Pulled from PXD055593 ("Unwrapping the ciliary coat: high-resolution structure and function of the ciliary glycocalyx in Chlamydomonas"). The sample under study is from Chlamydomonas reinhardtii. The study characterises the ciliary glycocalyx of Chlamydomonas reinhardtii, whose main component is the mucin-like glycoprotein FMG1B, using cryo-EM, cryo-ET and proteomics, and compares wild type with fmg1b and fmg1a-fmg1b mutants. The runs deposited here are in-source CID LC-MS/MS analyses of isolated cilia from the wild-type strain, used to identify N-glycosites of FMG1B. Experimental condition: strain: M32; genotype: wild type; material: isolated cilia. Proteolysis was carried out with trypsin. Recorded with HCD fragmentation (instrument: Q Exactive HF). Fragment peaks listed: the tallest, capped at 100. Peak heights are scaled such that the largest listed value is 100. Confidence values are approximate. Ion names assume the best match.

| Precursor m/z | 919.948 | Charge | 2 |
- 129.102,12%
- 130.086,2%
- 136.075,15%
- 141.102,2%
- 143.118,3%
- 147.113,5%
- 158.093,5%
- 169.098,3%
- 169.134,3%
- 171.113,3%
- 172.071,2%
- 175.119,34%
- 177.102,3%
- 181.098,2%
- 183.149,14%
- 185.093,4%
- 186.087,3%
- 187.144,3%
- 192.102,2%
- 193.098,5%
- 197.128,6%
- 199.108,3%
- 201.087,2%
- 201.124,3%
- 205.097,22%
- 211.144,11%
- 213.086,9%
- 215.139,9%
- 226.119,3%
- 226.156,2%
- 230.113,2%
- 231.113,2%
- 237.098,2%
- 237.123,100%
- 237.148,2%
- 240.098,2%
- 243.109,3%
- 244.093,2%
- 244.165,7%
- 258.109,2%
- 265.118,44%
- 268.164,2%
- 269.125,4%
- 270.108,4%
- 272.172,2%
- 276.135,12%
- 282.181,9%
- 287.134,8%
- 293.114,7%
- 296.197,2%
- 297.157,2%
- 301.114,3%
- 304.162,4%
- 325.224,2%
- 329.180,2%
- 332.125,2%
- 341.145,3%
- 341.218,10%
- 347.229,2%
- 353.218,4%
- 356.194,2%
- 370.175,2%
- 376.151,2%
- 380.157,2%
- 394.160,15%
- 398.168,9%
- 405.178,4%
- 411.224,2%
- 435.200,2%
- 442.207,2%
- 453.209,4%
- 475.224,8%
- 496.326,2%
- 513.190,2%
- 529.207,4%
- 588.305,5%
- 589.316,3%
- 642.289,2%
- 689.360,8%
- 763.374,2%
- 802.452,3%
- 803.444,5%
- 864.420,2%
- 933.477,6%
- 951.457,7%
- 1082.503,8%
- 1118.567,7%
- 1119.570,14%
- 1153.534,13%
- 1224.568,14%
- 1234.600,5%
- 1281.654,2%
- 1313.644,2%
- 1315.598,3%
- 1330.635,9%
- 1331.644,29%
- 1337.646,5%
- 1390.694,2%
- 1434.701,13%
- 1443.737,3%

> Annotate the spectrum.
158.093  y1-NH3
175.119  y1
177.102  a2
205.097  b2
240.098  int. GAE-H2O
258.109  int. GAE
276.135  b3
282.181  int. PLA
287.134  y2-NH3
304.162  y2
329.180  int. TQV
353.218  int. PLAA
405.178  b4
411.224  int. AEPL
435.200  y3
763.374  y6
864.420  y7
951.457  y8
1082.503  y9
1153.534  y10
1224.568  y11
1337.646  y12
1434.701  y13

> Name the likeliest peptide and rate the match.
FGAEPLAAMSTTQVMER
How sure: 0.99
Probably co-isolated: TYELPDGQMITIGNER (2+), giving b2 265.118, b3 394.160, y4 475.224, y5 588.305, y6 689.360, y8 933.477, y10 1118.567, y12 1330.635